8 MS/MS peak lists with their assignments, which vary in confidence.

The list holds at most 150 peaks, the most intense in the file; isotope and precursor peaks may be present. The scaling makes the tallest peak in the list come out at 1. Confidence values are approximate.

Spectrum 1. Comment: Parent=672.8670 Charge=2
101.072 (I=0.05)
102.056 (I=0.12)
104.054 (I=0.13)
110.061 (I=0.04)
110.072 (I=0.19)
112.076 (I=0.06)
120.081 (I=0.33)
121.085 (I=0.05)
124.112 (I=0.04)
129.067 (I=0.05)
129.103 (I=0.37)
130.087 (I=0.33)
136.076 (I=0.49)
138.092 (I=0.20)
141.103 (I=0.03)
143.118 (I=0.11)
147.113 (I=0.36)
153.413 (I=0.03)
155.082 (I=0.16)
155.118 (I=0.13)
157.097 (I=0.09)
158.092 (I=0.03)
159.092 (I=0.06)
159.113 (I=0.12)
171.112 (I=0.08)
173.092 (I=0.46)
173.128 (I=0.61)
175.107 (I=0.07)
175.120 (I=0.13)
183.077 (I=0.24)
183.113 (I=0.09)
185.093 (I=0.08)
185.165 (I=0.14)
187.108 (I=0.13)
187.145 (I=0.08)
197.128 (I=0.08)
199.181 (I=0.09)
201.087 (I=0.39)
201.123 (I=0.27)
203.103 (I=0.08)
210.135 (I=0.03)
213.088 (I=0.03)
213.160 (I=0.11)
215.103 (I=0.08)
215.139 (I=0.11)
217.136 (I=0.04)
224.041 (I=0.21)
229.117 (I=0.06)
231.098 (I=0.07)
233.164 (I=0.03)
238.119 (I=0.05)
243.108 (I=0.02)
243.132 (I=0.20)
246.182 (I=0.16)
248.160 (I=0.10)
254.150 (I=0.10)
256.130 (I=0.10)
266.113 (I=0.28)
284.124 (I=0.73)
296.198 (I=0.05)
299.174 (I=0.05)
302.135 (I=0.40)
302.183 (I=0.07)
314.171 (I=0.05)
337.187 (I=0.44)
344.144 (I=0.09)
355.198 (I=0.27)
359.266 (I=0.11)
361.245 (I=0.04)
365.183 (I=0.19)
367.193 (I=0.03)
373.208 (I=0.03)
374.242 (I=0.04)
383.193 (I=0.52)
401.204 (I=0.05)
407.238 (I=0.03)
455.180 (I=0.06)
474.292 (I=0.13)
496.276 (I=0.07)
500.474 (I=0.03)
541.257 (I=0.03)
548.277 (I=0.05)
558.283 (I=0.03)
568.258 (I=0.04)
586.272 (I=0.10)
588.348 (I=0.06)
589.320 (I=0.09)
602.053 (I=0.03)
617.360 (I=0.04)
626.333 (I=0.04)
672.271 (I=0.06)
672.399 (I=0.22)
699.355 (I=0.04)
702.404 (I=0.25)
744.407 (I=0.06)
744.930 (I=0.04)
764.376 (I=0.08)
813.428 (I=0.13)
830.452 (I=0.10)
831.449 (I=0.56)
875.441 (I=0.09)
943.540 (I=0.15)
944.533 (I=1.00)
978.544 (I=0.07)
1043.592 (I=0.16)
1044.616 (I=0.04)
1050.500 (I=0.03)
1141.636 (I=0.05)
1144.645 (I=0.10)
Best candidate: unknown
Precursor neutral mass: 1343.719 Da

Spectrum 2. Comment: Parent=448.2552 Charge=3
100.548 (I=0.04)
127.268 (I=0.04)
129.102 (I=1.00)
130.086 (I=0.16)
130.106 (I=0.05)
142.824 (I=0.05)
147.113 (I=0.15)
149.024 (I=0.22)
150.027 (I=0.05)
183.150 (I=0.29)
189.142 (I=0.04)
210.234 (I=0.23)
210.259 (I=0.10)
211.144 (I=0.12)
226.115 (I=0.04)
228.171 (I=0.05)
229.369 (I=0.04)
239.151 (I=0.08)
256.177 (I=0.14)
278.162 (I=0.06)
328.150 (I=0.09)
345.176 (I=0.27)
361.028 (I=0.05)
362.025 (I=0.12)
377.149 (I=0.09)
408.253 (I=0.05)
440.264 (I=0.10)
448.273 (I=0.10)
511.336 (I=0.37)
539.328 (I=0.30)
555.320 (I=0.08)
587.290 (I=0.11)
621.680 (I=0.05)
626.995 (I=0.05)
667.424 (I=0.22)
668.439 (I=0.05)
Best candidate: unassigned
Precursor neutral mass: 1341.744 Da

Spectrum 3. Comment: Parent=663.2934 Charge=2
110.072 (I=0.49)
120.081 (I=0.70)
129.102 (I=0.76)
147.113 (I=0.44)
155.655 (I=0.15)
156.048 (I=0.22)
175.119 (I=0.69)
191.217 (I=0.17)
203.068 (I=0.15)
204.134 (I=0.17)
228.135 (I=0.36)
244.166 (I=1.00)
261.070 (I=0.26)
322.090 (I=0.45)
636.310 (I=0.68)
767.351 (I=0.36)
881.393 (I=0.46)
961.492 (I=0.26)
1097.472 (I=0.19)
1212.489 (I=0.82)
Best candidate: unidentified
Precursor neutral mass: 1324.572 Da

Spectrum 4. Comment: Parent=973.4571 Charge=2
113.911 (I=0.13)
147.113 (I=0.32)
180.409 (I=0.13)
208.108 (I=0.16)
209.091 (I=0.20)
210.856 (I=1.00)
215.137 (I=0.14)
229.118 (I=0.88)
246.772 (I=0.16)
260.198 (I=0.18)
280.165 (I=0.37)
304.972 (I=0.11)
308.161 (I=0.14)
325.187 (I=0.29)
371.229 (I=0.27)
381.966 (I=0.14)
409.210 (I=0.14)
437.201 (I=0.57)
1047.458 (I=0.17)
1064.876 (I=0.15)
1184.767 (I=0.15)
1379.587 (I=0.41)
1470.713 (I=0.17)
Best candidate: QPVEIGETDENDMVEIK
Assignment confidence: good, 90%
Could also be: n/a
Precursor error: +0.5 ppm
Cleavages seen: 4 of 16
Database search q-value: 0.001
Protein match: Putative efflux system protein YvrP (yvrP, O35007)
Precursor neutral mass: 1944.900 Da
Explained peaks: 147.113 y1 | 208.108 b2-H2O | 209.091 b2-NH3 | 260.198 y2 | 308.161 b3-NH3 | 325.187 b3 | 371.229 y3-H2O | 437.201 b4-NH3 | 1379.587 y12

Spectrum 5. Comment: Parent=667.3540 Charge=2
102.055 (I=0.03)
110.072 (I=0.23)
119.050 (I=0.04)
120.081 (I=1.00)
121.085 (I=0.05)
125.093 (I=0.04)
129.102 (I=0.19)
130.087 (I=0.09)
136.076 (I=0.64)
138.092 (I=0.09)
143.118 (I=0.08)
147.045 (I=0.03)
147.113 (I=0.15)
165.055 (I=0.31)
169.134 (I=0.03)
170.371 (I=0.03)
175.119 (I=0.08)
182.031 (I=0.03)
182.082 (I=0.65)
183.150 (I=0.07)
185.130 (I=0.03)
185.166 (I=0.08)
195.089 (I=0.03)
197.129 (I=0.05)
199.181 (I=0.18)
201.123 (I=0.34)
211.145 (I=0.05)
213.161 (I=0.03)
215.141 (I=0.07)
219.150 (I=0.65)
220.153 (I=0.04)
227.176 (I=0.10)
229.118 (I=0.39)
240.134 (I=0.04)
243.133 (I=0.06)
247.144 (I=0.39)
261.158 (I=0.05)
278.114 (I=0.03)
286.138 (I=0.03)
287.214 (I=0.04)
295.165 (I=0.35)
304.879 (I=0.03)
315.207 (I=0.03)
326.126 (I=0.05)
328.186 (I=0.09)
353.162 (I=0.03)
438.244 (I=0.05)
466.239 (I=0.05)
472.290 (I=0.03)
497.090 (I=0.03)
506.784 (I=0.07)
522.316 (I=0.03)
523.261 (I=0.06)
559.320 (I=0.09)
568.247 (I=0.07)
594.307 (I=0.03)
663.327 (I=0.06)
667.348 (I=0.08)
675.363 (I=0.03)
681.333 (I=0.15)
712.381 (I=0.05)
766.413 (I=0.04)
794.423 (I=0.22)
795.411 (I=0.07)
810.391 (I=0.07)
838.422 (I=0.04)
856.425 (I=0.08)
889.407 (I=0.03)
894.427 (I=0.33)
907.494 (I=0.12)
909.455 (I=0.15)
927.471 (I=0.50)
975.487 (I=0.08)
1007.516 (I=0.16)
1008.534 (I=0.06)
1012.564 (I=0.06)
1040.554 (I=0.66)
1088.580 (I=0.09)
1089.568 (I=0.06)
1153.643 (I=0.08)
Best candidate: unassigned
Precursor neutral mass: 1332.693 Da

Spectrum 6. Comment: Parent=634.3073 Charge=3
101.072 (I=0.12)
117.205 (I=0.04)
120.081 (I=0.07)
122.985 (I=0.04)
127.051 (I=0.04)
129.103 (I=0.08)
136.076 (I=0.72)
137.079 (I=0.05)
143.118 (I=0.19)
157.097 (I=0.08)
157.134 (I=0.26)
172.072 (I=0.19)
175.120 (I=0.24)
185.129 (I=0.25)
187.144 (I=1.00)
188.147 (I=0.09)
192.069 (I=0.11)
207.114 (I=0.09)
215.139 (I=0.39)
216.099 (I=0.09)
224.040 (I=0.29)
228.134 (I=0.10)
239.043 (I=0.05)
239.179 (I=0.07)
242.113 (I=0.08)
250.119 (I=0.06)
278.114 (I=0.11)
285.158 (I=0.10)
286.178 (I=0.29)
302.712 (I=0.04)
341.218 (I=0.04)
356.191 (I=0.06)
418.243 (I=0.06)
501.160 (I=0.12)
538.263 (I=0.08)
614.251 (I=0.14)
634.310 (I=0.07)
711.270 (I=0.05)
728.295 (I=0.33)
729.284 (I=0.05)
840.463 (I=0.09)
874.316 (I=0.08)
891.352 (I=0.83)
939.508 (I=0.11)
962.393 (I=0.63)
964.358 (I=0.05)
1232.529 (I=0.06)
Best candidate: unknown
Precursor neutral mass: 1899.900 Da

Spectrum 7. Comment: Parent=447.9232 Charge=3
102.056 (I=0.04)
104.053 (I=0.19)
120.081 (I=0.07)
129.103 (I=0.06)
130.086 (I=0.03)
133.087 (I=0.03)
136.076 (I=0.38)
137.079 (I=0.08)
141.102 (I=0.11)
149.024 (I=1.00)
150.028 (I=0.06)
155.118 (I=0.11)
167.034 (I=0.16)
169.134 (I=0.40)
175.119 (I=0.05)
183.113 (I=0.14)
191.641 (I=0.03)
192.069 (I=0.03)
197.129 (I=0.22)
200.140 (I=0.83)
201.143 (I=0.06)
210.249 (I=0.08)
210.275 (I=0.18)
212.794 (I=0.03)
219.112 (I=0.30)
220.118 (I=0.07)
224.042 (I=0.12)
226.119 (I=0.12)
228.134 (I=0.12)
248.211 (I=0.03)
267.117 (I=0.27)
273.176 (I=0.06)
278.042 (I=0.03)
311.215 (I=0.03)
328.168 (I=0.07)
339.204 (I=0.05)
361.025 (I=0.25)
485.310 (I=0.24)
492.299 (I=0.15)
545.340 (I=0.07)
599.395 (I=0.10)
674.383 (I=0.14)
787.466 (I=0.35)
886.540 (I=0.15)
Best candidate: [+42.0106]-WVNLLEEIRK
Assignment confidence: fair, 70%
Could also be: n/a
Precursor neutral mass: 1340.748 Da
Explained peaks: 102.056 imm(E) | 129.103 y1-H2O | 130.086 y1-NH3 | 200.140 y3-NH3(2+) | 273.176 y4(2+) | 328.168 b2 | 545.340 y4 | 674.383 y5 | 787.466 y6

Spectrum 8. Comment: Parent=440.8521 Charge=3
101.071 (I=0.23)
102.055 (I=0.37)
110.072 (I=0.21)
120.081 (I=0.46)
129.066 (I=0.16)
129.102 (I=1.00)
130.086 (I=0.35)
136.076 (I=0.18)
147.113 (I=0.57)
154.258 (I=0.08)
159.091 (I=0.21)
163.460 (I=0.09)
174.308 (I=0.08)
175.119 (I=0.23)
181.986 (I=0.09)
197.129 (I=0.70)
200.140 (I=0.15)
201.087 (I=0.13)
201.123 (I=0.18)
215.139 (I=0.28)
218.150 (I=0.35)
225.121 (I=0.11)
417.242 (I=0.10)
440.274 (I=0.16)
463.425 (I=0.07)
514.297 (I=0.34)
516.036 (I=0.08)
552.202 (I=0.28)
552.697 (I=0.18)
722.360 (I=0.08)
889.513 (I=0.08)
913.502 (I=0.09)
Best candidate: unidentified
Precursor neutral mass: 1319.534 Da

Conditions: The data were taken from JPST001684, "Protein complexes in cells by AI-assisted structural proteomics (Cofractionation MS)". The biological source of the sample is Bacillus subtilis subsp. subtilis str. 168. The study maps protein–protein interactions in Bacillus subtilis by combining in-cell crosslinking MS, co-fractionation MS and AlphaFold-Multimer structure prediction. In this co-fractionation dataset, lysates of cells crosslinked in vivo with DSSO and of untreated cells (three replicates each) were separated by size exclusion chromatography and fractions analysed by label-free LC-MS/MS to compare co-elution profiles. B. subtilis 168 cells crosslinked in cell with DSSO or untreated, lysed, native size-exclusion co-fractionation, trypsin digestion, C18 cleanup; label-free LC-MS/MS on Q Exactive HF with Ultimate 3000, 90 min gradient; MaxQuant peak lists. Digestion was done with trypsin.